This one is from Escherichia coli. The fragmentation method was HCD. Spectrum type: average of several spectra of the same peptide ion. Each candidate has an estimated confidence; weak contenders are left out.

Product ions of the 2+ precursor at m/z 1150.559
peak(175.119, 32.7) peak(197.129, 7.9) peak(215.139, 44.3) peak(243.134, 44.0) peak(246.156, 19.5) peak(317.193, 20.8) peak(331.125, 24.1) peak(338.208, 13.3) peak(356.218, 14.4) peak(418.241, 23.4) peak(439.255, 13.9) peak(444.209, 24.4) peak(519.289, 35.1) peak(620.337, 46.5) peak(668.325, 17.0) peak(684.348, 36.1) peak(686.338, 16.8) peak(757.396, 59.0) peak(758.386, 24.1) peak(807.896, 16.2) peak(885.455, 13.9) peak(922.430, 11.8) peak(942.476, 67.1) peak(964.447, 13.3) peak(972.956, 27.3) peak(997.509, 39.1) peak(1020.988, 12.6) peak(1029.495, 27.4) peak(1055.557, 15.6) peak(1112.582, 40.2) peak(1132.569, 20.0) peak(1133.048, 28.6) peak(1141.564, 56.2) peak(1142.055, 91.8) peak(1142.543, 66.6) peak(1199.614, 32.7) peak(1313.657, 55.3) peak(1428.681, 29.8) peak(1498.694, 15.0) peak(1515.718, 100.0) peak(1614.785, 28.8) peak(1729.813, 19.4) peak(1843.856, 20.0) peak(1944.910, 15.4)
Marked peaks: y1 +R (175.12), y2 +A (246.16), y3 +A (317.19), y4 +T (418.24), y5 +T (519.29), y6 +T (620.34), y7 +H (757.40), y8 +Q (885.46), y9 +G (942.48), y10 +L (1055.56), y11 +G (1112.58), y12 +S (1199.61), y13 +N (1313.66), y14 +D (1428.68), y15 +S (1515.72), y16 +V (1614.79), y16++ (807.90), y17 +D (1729.81), y18 +N (1843.86), y18++ (922.43), y19 +T (1944.91), y19++ (972.96), y20++ +L (1029.50), b2 +EI (243.13), b3 +L (356.22), b6 +TND (686.34), y15-NH3 (1498.69), y19-NH3++ (964.45), y20-NH3++ (1020.99), b3-H2O (338.21), b4-H2O (439.26), b6-H2O (668.33), a2 (215.14), precursor-H2O++ (1141.56), precursor-NH3++ (1142.06), internal TND (331.13), internal LTND (444.21), precursor-NH3++ isotope (1142.54)
Best candidate: EILTNDVSDNSGLGQHTTTAAR
Confidence: 99%
PTMs: none | Theoretical neutral mass: 2299.1040 Da | Intensity explained: 89% | Residues whose order the peaks leave open: E1-I2